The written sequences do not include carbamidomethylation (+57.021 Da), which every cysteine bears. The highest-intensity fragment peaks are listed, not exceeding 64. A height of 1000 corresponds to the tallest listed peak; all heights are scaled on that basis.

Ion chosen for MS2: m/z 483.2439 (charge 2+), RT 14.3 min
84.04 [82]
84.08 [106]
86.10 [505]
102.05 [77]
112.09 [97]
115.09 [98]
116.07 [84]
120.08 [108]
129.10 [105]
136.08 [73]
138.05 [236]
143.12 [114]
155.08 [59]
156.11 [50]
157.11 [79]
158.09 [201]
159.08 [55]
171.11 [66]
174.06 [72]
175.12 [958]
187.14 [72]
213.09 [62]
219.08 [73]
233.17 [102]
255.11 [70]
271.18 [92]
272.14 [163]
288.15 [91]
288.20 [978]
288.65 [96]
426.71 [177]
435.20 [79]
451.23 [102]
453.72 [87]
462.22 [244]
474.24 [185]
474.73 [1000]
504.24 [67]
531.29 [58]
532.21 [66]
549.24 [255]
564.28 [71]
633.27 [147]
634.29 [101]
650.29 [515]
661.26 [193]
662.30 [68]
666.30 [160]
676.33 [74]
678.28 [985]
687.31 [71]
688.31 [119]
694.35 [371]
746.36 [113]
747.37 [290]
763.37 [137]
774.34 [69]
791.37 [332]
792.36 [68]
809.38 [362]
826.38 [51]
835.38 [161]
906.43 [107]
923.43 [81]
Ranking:
1. RDYNELR (prob. 99%)
Mods: none; Share of listed intensity explained: 67%; Backbone bonds with an ion: 6 of 6; Protein match: ATP-dependent Clp protease proteolytic subunit (KIW84_065795, A0A9D5AAQ2); Protein positions: 342-348; Protein's organism: Pisum sativum; Neutral mass: 964.473 Da
Annotated peaks: 175.12 y1 +R | 288.20 y2 +L | 531.29 y4 +NE | 694.35 y5 +Y | 809.38 y6 +D | 272.14 b2 +RD | 435.20 b3 +Y | 549.24 b4 +N | 678.28 b5 +E | 791.37 b6 +L | 157.11 y1-H2O | 158.09 y1-NH3 | 271.18 y2-NH3 | 255.11 b2-NH3 | 532.21 b4-NH3 | 661.26 b5-NH3 | 774.34 b6-NH3 | 650.29 a5 | 763.37 a6 | 474.24 parent-H2O 2+ | 474.73 parent-NH3 2+ | 84.04 imm(E-H2O) | 86.10 imm(L/I) | 102.05 imm(E) | 112.09 imm(R-NH3) | 136.08 imm(Y)

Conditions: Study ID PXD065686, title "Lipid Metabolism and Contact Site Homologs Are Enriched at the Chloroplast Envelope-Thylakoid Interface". Sample origin: Lathyrus oleraceus. Recorded for this sample: material: chloroplast membrane fraction; extract: sucrose gradient membrane fraction, in-gel tryptic digest. The protease used was trypsin. Analysis was carried out on Orbitrap Eclipse.